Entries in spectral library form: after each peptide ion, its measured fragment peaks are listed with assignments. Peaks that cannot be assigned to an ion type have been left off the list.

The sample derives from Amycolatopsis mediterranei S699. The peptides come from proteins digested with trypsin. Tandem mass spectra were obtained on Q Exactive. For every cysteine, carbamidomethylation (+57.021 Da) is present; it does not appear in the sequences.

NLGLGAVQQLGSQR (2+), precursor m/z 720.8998
175.119  137 "y1"
200.139  621 "a2"
228.134  907 "b2"
285.155  610 "b3"
299.171  53 "int(AVQ)"
370.246  40 "a4"
398.240  55 "b4"
447.230  368 "y4"
509.270  74 "b6-17"
526.297  52 "b6"
560.313  203 "y5"
608.345  41 "b7-17"
688.371  218 "y6"
799.413  60 "y7-17"
816.429  519 "y7"
915.503  444 "y8"
986.531  218 "y9"
1026.524  52 "y10-17"
1043.558  999 "y10"
1156.626  74 "y11"
1213.658  466 "y12"
Probability: 0.99

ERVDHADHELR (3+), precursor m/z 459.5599
102.055  84 "a1"
110.071  999 "imm. H"
112.087  52 "imm. R-17"
175.118  491 "y1"
249.098  63 "int(HE-18)"
267.110  68 "int(HE)"
269.125  55 "b2-17"
271.176  54 "y2-17"
277.655  443 "y4(2+)"
288.202  655 "y2"
310.148  79 "b5-18(2+)"
319.155  557 "b5(2+)"
326.165  54 "y5-18(2+)"
335.168  62 "y5(2+)"
354.675  68 "b6(2+)"
361.681  50 "y6-18(2+)"
370.687  242 "y6(2+)"
412.187  285 "b7(2+)"
417.245  370 "y3"
439.217  218 "y7(2+)"
453.559  270 "p-18(3+)"
453.888  185 "p-17(3+)"
500.246  943 "b4"
545.239  68 "b9(2+)"
554.304  778 "y4"
669.332  548 "y5"
740.366  270 "y6"
823.372  252 "b7"
Probability: 0.99

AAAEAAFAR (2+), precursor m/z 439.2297
84.045  60 "imm. E-18"
102.055  106 "imm. E"
112.087  19 "imm. R-17"
115.087  818 "a2"
120.081  121 "imm. F"
143.081  990 "b2"
158.092  43 "y1-17"
173.092  298 "int(AE-28)"
175.119  306 "y1"
186.124  19 "a3"
201.087  381 "int(AE)"
214.118  286 "b3"
219.113  19 "int(AF)"
229.129  61 "y2-17"
246.156  105 "y2"
272.123  169 "int(AAE)"
290.149  45 "int(AAF)"
315.164  75 "a4"
325.147  18 "b4-18"
343.163  92 "b4"
376.196  55 "y3-17"
393.224  186 "y3"
464.260  391 "y4"
535.297  999 "y5"
646.329  91 "y6-18"
664.340  446 "y6"
735.376  511 "y7"
806.411  45 "y8"
Probability: 0.99